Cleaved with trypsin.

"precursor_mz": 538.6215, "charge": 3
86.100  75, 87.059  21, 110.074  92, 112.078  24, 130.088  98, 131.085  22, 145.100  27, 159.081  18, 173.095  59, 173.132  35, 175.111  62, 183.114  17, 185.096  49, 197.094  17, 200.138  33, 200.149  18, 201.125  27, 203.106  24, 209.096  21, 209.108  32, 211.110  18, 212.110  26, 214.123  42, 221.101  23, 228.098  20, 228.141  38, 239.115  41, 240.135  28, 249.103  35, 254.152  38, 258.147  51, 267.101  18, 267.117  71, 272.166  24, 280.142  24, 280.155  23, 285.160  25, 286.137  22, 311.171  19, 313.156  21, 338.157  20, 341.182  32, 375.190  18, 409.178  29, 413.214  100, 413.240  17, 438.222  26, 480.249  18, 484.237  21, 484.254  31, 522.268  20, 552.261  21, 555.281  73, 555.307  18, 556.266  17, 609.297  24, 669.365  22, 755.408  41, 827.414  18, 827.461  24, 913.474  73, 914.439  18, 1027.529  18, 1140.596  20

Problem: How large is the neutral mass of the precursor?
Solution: Take the m/z, subtract 1.00728, multiply what remains by 3, and you get 1612.843 Da.

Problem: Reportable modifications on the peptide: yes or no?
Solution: No, none.

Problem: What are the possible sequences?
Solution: TTTAVNLSASLAAHEK
ID confidence: confident, 99%
Not ruled out: none found

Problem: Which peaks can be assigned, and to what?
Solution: 110.074: immonium H | 130.088: y1-NH3 | 175.111: a2 | 185.096: b2-H2O | 203.106: b2 | 258.147: y2-H2O | 280.142: int. AAH | 286.137: b3-H2O | 375.190: b4 | 413.214: y3 | 484.254: y4 | 555.281: y5 | 755.408: y7 | 913.474: y9 | 1140.596: y11

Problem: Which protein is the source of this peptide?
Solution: Sporulation initiation inhibitor Soj (AA973_05090, A0A1A9HAG9, Helicobacter pylori), residues 17 to 32.

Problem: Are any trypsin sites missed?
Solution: No, none.